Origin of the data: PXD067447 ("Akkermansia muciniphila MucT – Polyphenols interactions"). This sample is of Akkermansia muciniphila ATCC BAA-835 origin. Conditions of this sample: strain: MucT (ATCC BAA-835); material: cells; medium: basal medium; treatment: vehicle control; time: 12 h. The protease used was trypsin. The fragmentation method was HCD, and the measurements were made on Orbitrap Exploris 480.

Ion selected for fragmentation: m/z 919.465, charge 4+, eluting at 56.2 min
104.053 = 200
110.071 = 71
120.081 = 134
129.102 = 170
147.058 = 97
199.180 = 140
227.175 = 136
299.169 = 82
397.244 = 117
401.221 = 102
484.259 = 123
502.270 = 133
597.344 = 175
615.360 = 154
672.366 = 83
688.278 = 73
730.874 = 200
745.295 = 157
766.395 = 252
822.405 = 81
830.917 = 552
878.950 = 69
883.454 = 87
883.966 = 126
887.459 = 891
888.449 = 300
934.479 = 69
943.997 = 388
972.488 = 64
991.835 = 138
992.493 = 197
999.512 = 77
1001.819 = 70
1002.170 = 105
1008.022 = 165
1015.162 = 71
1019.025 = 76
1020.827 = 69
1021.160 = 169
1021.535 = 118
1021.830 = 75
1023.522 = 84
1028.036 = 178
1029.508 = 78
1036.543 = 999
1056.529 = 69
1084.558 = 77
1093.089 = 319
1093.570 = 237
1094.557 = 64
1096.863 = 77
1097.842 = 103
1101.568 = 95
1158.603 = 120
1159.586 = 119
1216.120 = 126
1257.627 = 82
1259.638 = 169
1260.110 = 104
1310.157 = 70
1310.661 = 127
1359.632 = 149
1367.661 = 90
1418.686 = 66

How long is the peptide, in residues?
Number of residues: 34.

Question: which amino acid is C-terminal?
Lysine, written K.

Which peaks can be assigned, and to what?
1036.543,y(19) 2+
887.459,y(16) 2+
830.917,y(15) 2+
943.997,y(17) 2+
1093.089,y(20) 2+
766.395,y(14) 2+
730.874,y(13) 2+
104.053,imm M
1028.036,y(19)-NH3 2+
597.344,b(5)-H2O
129.102,y(1)-H2O
1021.160,y(29) 3+ isotope
1259.638,y(23) 2+
1008.022,y(18) 2+
615.360,b(5)
1359.632,b(13)
199.180,a(2)
227.175,b(2)
120.081,imm F
502.270,b(4)
1310.661,y(24) 2+ isotope
1216.120,y(22) 2+
484.259,b(4)-H2O
1158.603,y(21) 2+
401.221,b(3)
1101.568,y(9)-H2O
1367.661,y(25) 2+
672.366,b(6)
299.169,internal-LGQ
822.405,y(15)-NH3 2+
1084.558,y(20)-NH3 2+
999.512,y(18)-NH3 2+
110.071,imm H
1001.819,y(28) 3+
1310.157,y(24) 2+
878.950,y(16)-NH3 2+
1056.529,b(10)
1020.827,y(29) 3+
972.488,y(8)

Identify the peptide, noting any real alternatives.
- IIC[Propionamide]TIGPATDTSDMLGQLIEAGANVFRLNMSHSK - 90%

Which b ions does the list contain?
b2, b3, b4, b5, b6, b10 and b13.

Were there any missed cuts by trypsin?
Uncut after R27; total 1.